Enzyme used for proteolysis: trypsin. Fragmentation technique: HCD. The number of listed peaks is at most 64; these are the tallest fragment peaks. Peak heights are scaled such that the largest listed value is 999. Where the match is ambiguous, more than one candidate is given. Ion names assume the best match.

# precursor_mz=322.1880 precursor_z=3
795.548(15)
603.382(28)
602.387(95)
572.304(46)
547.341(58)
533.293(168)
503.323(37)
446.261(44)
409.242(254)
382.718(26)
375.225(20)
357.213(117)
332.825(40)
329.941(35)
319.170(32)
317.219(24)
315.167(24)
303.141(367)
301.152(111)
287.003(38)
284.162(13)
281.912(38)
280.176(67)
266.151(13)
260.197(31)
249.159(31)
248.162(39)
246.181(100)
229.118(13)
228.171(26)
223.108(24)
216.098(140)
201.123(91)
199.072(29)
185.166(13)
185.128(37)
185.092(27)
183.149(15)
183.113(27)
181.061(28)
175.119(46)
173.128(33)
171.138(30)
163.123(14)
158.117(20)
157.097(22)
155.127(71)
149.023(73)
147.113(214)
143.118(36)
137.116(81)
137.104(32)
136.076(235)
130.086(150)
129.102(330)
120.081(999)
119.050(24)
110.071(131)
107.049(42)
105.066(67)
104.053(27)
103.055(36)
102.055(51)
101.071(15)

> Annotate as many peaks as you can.
  147.113 y(1)+ +K
  246.181 y(2)+ +V
  375.225 y(3)+ +E
  503.323 y(4)+ +K
  602.387 y(5)+ +V
  409.242 y(7)++ +SQ
  129.102 y(1)-H2O+
  130.086 y(1)-NH3+
  228.171 y(2)-H2O+
  357.213 y(3)-H2O+
  315.167 int SQV
  101.071 imm(Q)
  102.055 imm(E)
  120.081 imm(F)

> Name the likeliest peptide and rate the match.
FSQVKEVK
Estimated probability: 99%
Runners-up: none

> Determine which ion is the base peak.
Ion: imm(F). m/z: 120.081. Corresponds to the immonium ion of phenylalanine.

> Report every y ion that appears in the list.
y1, y2, y3, y4, y5 and y7.

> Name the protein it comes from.
Glutathione reductase, mitochondrial (GSR, P00390), residues 292 to 299.